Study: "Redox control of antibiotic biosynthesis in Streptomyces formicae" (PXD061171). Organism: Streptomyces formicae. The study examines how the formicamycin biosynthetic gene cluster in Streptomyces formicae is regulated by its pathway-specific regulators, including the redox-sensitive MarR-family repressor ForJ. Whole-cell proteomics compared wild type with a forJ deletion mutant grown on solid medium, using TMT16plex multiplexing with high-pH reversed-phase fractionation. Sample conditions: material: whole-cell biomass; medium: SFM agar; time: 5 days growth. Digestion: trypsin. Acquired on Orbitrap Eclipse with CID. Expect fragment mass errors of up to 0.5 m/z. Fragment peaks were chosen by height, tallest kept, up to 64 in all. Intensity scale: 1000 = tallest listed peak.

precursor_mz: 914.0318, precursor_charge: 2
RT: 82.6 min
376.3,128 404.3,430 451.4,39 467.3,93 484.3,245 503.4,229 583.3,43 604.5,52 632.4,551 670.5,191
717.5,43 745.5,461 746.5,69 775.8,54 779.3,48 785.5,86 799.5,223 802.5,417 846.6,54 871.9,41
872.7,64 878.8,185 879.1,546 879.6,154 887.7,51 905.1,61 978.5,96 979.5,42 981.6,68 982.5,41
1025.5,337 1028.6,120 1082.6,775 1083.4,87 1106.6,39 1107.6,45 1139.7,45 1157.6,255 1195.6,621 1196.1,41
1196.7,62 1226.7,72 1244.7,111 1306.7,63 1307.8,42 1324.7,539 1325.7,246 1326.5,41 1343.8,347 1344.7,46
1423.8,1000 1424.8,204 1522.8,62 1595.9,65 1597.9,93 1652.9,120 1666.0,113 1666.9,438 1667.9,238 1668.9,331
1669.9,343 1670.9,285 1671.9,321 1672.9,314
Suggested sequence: [+304.2071]-VVELGPEESVPVLR
Probability: 99%
PTMs: a TMTpro tag on the N-terminus
Calculated mass: 1826.0474 Da
Share of listed intensity explained: 66%
Cleavages seen: 10 of 13
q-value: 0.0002
Protein's organism: Streptomyces formicae
Residues the ladder does not order: P6-E7, P11-L13
Fragment annotation: 484.3 y4 | 583.3 y5 | 670.5 y6 | 799.5 y7 | 1025.5 y9 | 1082.6 y10 | 1195.6 y11 | 1324.7 y12 | 1423.8 y13 | 404.3 b1 | 503.4 b2 | 632.4 b3 | 745.5 b4 | 802.5 b5 | 1028.6 b7 | 1157.6 b8 | 1244.7 b9 | 1343.8 b10 | 1652.9 b13 | 467.3 y4-NH3 | 1306.7 y12-H2O | 785.5 b5-NH3 | 1139.7 b8-H2O | 1226.7 b9-H2O | 1522.8 b12-NH3 | 376.3 a1 | 604.5 a3 | 717.5 a4 | 905.1 p-H2O²⁺ | 746.5 b4 M+1 | 1083.4 y10 M+1 | 1325.7 y12 M+1 | 1344.7 b10 M+1 | 1424.8 y13 M+1